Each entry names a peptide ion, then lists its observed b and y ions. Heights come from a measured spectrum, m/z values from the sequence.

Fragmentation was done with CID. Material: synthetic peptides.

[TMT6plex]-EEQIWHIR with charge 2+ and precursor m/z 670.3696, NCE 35
288.203 51 y2
359.213 999 b1
425.262 102 y3
426.746 26 y6++
488.255 230 b2
526.772 538 b6++
583.314 128 b7++
611.341 179 y4
616.314 230 b3
724.425 102 y5
729.398 384 b4
852.484 282 y6
915.477 461 b5
981.526 230 y7
1052.536 282 b6
1165.620 230 b7

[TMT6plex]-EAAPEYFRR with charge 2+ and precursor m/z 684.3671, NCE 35
331.220 60 y2
359.213 180 b1
430.250 150 b2
434.227 20 y6++
478.288 10 y3
501.287 270 b3
505.264 160 y8++
597.311 350 b8++
641.352 210 y4
727.382 340 b5
867.447 140 y6
890.446 90 b6
938.484 50 y7
1009.521 160 y8
1037.514 100 b7
1193.615 999 b8

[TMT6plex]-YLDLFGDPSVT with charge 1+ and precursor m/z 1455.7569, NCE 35
506.318 20 b2
621.345 150 b3
734.429 60 b4
881.497 100 b5
938.518 40 b6
1053.545 999 b7
1237.630 40 b9
1336.699 120 b10